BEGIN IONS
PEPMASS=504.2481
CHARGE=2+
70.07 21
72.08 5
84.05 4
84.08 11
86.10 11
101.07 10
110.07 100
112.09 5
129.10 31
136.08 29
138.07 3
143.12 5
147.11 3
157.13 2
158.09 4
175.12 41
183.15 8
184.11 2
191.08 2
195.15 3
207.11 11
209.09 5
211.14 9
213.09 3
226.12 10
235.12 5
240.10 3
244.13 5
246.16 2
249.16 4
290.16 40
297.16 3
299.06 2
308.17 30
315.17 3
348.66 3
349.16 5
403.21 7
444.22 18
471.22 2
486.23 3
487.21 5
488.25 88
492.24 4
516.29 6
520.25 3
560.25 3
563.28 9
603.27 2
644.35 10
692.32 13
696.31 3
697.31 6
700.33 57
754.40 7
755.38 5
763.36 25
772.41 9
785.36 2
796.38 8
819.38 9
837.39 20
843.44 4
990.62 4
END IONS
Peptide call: GIHPDPTDR
Match confidence: secure
Formula: C42H66N14O15 | Theoretical neutral mass: 1006.4832 Da | Mass error: -1.5 ppm | Cleavages seen: 4 of 8 | Neutral mass: 1006.482 Da | Residues the ladder does not order: G1-I2, P4-D5, P6-D8
Assigned peaks: 70.07 imm P | 86.10 imm L/I | 110.07 imm H | 112.09 imm R-NH3 | 143.12 a2 | 158.09 y1-NH3 | 175.12 y1 | 213.09 internal PD | 235.12 internal HP | 290.16 b3-H2O | 308.17 b3 | 471.22 y4-NH3 | 488.25 y4 | 520.25 b5 | 700.33 y6 | 819.38 y7-H2O | 837.39 y7

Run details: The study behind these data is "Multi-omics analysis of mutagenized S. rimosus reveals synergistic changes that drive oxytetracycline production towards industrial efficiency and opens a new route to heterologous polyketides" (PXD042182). Sample species: Streptomyces rimosus subsp. rimosus. Sample details: material: cells. Cleaved with trypsin. Instrument: Q Exactive HF. Note that fragments of known charge are reported as if singly charged.